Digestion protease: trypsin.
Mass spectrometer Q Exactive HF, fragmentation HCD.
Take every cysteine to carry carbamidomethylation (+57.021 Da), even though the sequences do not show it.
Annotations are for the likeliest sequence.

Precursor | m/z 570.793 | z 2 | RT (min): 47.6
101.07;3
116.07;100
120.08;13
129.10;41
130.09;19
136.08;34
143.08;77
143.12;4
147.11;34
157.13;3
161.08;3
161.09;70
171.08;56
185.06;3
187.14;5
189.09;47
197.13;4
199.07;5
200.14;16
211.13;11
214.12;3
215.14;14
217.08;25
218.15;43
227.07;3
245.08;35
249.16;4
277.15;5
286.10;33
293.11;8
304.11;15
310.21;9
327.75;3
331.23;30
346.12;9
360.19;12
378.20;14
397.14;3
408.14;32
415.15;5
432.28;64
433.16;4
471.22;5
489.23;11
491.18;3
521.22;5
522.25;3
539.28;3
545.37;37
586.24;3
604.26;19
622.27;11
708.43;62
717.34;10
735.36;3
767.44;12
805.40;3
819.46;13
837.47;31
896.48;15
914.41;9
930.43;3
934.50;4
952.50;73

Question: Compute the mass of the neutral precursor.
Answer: Subtract 1.00728 from the m/z and multiply the result by 2: 1139.571 Da.

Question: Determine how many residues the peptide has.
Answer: 10 residues long.

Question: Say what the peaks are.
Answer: 147.11: y1 +K, 218.15: y2 +A, 331.23: y3 +L, 432.28: y4 +T, 545.37: y5 +I, 708.43: y6 +Y, 837.47: y7 +E, 952.50: y8 +D, 189.09: b2 +ST, 304.11: b3 +D, 433.16: b4 +E, 129.10: y1-H2O, 130.09: y1-NH3, 200.14: y2-H2O, 819.46: y7-H2O, 171.08: b2-H2O, 286.10: b3-H2O, 415.15: b4-H2O, 161.09: a2, 187.14: int IT-CO, 197.13: int IT-H2O, 199.07: int TD-H2O, 215.14: int IT, 217.08: int TD, 227.07: int DE-H2O, 245.08: int DE, 249.16: int YI-CO, 277.15: int YI, 293.11: int EY, 346.12: int TDE, 360.19: int YIT-H2O, 378.20: int YIT, 408.14: int DEY, 521.22: int DEYI, 136.08: Y immonium

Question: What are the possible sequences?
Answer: STDEYITLAK
ID confidence: 99%